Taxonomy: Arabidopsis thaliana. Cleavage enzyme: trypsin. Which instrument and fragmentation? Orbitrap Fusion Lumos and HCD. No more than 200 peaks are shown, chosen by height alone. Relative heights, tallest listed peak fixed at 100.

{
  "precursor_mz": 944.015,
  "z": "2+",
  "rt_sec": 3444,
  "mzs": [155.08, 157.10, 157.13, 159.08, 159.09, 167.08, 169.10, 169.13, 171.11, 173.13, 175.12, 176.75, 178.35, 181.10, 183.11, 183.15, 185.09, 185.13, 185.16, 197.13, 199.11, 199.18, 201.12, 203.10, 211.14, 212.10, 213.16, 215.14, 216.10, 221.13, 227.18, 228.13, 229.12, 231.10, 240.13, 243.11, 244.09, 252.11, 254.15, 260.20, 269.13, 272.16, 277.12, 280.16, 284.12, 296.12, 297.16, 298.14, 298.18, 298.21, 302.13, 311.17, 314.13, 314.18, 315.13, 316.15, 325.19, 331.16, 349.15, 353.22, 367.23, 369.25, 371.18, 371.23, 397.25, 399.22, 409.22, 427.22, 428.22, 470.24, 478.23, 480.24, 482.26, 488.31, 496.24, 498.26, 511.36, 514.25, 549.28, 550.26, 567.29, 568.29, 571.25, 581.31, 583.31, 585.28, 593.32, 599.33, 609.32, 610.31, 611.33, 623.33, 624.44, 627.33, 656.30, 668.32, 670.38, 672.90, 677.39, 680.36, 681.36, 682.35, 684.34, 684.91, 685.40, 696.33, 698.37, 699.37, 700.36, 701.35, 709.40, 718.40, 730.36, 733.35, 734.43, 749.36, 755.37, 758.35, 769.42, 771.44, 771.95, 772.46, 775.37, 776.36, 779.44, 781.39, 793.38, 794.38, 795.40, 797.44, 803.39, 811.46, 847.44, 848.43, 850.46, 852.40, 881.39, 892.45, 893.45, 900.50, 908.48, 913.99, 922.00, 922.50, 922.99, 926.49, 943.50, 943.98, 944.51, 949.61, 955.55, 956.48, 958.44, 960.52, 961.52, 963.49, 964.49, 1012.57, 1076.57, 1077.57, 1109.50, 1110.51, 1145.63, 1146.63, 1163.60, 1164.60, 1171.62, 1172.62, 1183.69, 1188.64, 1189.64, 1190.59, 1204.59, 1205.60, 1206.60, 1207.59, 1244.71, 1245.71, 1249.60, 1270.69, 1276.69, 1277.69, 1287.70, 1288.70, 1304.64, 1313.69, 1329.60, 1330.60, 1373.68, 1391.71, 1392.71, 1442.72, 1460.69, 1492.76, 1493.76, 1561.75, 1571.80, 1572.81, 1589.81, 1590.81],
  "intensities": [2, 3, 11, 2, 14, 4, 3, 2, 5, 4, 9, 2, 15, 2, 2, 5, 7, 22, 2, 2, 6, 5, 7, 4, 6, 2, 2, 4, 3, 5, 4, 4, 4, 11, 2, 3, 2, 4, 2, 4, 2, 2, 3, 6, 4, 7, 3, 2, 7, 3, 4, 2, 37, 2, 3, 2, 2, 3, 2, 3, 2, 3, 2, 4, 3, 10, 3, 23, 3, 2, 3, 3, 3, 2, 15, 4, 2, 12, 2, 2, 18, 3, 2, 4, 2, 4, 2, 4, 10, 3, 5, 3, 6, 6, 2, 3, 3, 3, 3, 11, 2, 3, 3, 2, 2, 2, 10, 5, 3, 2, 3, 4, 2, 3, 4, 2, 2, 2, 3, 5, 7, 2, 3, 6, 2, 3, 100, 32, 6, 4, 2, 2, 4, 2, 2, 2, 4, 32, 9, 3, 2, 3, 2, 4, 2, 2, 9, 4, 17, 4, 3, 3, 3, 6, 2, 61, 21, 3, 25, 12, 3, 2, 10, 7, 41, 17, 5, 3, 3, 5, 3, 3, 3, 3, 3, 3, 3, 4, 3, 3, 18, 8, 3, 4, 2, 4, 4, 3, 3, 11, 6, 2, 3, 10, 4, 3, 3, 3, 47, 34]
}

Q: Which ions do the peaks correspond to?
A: 175.12: y1+ +R; 409.22: y3+ +YA; 567.29: y5+ +GT; 696.33: y6+ +E; 793.38: y7+ +P; 892.45: y8+ +V; 963.49: y9+ +A; 1076.57: y10+ +I; 1163.60: y11+ +S; 1276.69: y12+ +L; 1391.71: y13+ +D; 1492.76: y14+ +T; 1589.81: y15+ +P; 795.40: y15++; 185.13: b2+ +AL; 298.21: b3+ +I; 611.33: b6+ +PTD; 549.28: y5-H2O+; 550.26: y5-NH3+; 775.37: y7-H2O+; 776.36: y7-NH3+; 1571.80: y15-H2O+; 593.32: b6-H2O+; 157.13: a2+; 159.08: GT internal; 169.13: VP-CO internal; 171.11: AV internal; 173.13: LS-CO internal; 181.10: PT-H2O internal; 183.11: LS-H2O internal; 183.15: IP-CO internal; 197.13: VP internal; 199.11: PT internal; 199.18: LI-CO internal; 201.12: LS internal; 211.14: IP internal; 227.18: LI internal; 229.12: DL internal; 254.15: SIA-H2O internal; 272.16: SIA internal; 284.12: PEG internal; 296.12: PTD-H2O internal; 298.14: DLS-H2O internal; 314.13: PTD internal; 316.15: DLS internal; 371.23: SIAV internal; 427.22: IPTD internal; 514.25: PTDLS internal; 627.33: PTDLSI internal; 428.22: IPTD internal 13C; 568.29: y5+ 13C; 794.38: y7+ 13C; 893.45: y8+ 13C; 964.49: y9+ 13C; 1077.57: y10+ 13C; 1164.60: y11+ 13C; 1277.69: y12+ 13C; 1392.71: y13+ 13C; 1493.76: y14+ 13C; 1572.81: y15-H2O+ 13C; 1590.81: y15+ 13C

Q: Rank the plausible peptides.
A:
#1 ALIPTDLSIAVPEGTYAR (confident)

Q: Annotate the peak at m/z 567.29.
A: The peak at m/z 567.29 is the ion y5+, which here means the last 5 residues (GTYAR), charge 1+.